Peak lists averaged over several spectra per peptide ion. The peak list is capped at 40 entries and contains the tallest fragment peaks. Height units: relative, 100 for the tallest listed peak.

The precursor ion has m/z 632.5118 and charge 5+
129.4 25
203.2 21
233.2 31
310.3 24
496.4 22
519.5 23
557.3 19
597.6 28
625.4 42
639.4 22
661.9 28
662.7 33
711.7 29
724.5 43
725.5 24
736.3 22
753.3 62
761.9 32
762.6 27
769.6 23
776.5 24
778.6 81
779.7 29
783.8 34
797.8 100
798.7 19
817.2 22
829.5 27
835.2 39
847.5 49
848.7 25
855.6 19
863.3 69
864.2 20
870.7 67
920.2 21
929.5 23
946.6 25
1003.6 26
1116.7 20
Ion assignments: 639.4 -> y5+, 776.5 -> y6+, 1003.6 -> y9+, 1116.7 -> y10+, 778.6 -> y15++, 519.5 -> y15+++, 835.2 -> y16++, 557.3 -> y16+++, 870.7 -> y17++, 920.2 -> y18++, 929.5 -> y8-NH3+, 769.6 -> y15-H2O++, 233.2 -> a2+, 829.5 -> b8-H2O+ or y7-H2O+, 847.5 -> y7+ or b8+, 946.6 -> y8+ or b9+
Sequence: LFGSHGFTVQDMVALSGGHTLGVAHC[+57.0215]ANFK
Confidence: probable, 90%
Mods: carbamidomethylation on C26; Elemental formula: C140H212N40O40S2; Bond coverage: 8 of 29; Stretches of unproven order: L1-M12, S16-T20, G22-A24, C26-K30

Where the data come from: Sample origin: Zea mays. Fragmentation used: HCD. Fragment tolerance: 0.5 m/z.